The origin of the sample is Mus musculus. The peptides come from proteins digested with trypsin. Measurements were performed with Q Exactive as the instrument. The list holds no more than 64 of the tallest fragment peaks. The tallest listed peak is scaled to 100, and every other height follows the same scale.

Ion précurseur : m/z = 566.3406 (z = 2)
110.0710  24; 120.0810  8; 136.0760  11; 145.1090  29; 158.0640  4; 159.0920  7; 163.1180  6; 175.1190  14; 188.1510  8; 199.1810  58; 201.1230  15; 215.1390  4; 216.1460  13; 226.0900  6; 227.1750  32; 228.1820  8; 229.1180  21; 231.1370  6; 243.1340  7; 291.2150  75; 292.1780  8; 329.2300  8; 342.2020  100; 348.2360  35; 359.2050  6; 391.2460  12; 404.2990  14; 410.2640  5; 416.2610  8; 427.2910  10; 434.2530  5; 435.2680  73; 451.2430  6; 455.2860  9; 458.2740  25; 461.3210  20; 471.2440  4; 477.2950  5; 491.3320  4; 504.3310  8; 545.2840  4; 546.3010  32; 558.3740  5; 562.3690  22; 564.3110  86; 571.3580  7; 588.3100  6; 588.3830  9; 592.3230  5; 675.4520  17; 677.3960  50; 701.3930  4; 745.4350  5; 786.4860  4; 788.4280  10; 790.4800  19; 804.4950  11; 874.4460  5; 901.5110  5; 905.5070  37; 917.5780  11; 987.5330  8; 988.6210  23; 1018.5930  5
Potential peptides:
1. ILDLIESGK(+144.10) (almost certain, 99%)
Molecular formula: C48[13C]3H90N11[15N]O16
Theoretical neutral mass: 1130.6669 Da
Bond coverage: 8 of 8
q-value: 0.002
From protein: Aldehyde dehydrogenase 1A1 (Aldh1a1, P24549)
Species: Mus musculus
Measured neutral mass: 1130.667 Da
Peak annotations: 145.1090 is tag ion, 199.1810 is a(2), 201.1230 is internal LD-CO, 215.1390 is internal IE-CO, 227.1750 is b(2), 229.1180 is internal LD, 243.1340 is internal IE, 291.2150 is y(1), 342.2020 is b(3), 348.2360 is y(2), 427.2910 is a(4), 435.2680 is y(3), 455.2860 is b(4), 471.2440 is internal DLIE, 546.3010 is y(4)-H2O, 564.3110 is y(4), 677.3960 is y(5), 790.4800 is y(6), 905.5070 is y(7), 1018.5930 is y(8)